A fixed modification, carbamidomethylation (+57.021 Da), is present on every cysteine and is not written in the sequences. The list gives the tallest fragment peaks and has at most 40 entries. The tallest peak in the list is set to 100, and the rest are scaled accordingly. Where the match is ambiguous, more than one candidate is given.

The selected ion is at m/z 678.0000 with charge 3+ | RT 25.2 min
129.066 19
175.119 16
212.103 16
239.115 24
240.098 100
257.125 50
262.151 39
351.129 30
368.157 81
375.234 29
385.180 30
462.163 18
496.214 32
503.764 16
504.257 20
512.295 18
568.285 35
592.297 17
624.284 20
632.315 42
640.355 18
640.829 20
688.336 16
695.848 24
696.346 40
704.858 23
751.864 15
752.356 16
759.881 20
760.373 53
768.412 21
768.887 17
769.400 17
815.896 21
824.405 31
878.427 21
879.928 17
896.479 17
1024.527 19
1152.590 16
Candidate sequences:
1) (-17.03)-QQQQQQQQQQQQHLSR, probable
Monoisotopic mass: 2030.9631 Da
Precursor mass error: +7.4 ppm
Explained intensity: 77%
From protein: Ataxin-1 (ATXN1, P54253)
Protein positions: 214-229
Neutral mass: 2030.978 Da
Stretches of unproven order: Q1-Q2
Identified fragments: 175.119 y1, 262.151 y2, 375.234 y3, 512.295 y4, 640.355 y5, 768.412 y6, 896.479 y7, 1024.527 y8, 1152.590 y9, 640.829 y10++, 704.858 y11++, 768.887 y12++, 240.098 b2, 368.157 b3, 496.214 b4, 503.764 y8-H2O++, 504.257 y8-NH3++, 568.285 y9-NH3++, 632.315 y10-NH3++, 695.848 y11-H2O++, 696.346 y11-NH3++, 759.881 y12-H2O++, 760.373 y12-NH3++, 824.405 y13-NH3++, 351.129 b3-NH3, 212.103 a2, 257.125 internal-QQ

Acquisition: The sample under study is from Homo sapiens. Fragmentation technique: HCD.